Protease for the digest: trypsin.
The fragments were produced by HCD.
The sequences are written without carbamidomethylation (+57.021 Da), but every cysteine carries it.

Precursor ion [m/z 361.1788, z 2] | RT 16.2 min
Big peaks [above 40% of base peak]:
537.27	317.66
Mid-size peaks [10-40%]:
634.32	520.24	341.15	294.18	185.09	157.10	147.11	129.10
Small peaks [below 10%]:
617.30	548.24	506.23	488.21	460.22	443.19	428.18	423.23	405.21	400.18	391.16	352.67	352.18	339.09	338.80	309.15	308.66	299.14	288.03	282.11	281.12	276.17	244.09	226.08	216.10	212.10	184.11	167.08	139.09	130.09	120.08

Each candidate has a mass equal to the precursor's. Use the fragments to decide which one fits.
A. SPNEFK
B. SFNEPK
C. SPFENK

The answer is A.

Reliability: almost certain, 99%
Identified fragments: 317.66 y5 2+, 537.27 y4, 294.18 y2, 634.32 y5, 157.10 a2, 341.15 int(PNE), 129.10 y1-H2O, 520.24 y4-NH3, 147.11 y1, 185.09 b2, 405.21 y3-H2O, 244.09 int(NE), 309.15 y5-NH3 2+, 212.10 int(PN), 391.16 int(NEF), 130.09 y1-NH3, 120.08 imm(F), 423.23 y3, 428.18 b4, 488.21 int(PNEF), 352.18 precursor-H2O 2+, 276.17 y2-H2O, 617.30 y5-NH3, 167.08 b2-H2O, 184.11 int(PN-CO), 308.66 y5-H2O 2+, 281.12 b3-H2O, 216.10 int(NE-CO), 400.18 a4, 282.11 b3-NH3, 299.14 b3, 226.08 int(NE-H2O)